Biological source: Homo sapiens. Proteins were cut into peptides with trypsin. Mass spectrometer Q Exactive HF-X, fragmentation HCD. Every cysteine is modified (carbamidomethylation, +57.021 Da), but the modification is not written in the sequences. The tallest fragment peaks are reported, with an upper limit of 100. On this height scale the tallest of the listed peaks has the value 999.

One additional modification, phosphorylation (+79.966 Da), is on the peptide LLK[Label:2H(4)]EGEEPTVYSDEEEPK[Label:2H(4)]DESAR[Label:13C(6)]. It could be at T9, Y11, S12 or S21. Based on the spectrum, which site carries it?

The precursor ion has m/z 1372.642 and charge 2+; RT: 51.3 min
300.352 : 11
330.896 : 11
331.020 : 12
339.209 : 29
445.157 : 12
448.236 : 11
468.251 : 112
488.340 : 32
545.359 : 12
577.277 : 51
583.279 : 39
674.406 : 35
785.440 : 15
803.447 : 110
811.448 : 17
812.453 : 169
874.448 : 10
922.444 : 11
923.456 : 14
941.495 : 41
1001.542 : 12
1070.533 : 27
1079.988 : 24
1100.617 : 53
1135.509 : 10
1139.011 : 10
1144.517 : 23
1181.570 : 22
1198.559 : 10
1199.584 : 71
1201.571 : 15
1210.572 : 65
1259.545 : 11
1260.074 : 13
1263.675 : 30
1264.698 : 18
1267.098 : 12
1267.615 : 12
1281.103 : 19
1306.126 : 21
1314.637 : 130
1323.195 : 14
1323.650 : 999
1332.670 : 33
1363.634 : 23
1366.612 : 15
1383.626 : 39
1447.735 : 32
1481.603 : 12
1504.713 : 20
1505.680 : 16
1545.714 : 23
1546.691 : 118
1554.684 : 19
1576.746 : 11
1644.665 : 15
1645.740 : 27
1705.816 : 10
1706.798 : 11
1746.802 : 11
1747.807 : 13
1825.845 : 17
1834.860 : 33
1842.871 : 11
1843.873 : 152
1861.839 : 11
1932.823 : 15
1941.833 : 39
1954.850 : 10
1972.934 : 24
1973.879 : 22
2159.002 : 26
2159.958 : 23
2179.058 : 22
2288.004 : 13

The modification must be on S12, not on Y11, to fit b_11 at 1263.675 and y_12 at 1481.603. Placement on S12 fits b_10 at 1100.617, b_11 at 1263.675 and y_13 at 1644.665; placement on T9 does not. The ion evidence from y_4 at 468.251, y_7 at 812.453 and y_10 at 1199.584 matches a modified S12 and not a modification on S21. The residue carrying it is S12: LLK[Label:2H(4)]EGEEPTVYS[Phospho]DEEEPK[Label:2H(4)]DESAR[Label:13C(6)].

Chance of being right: 0.99
Peak assignments:
m/z 339.209: y_3
m/z 445.157: internal EGEE
m/z 448.236: internal K[Label:2H(4)]EGE
m/z 468.251: y_4
m/z 488.340: b_4
m/z 545.359: b_5
m/z 583.279: y_5
m/z 674.406: b_6
m/z 785.440: b_7-H2O
m/z 803.447: b_7
m/z 812.453: y_7
m/z 922.444: y_16-H3PO4++
m/z 941.495: y_8
m/z 1001.542: b_9
m/z 1070.533: y_9
m/z 1079.988: y_19-H3PO4++
m/z 1100.617: b_10
m/z 1139.011: b_19++
m/z 1144.517: y_20-H3PO4++
m/z 1181.570: y_10-H2O
m/z 1199.584: y_10
m/z 1210.572: y_21-H3PO4++
m/z 1259.545: y_21++
m/z 1263.675: b_11
m/z 1267.098: y_22-H3PO4++
m/z 1323.650: precursor-H3PO4++
m/z 1363.634: precursor-H2O++
m/z 1383.626: y_12-H3PO4
m/z 1447.735: b_13-H3PO4
m/z 1481.603: y_12
m/z 1545.714: b_13
m/z 1546.691: y_13-H3PO4
m/z 1576.746: b_14-H3PO4
m/z 1644.665: y_13
m/z 1645.740: y_14-H3PO4
m/z 1705.816: b_15-H3PO4
m/z 1746.802: y_15-H3PO4
m/z 1747.807: y_15-H3PO4 isotope
m/z 1834.860: b_16-H3PO4
m/z 1843.873: y_16-H3PO4
m/z 1932.823: b_16
m/z 1941.833: y_16
m/z 1972.934: y_17-H3PO4
m/z 2159.002: y_19-H3PO4
m/z 2179.058: b_19-H3PO4
m/z 2288.004: y_20-H3PO4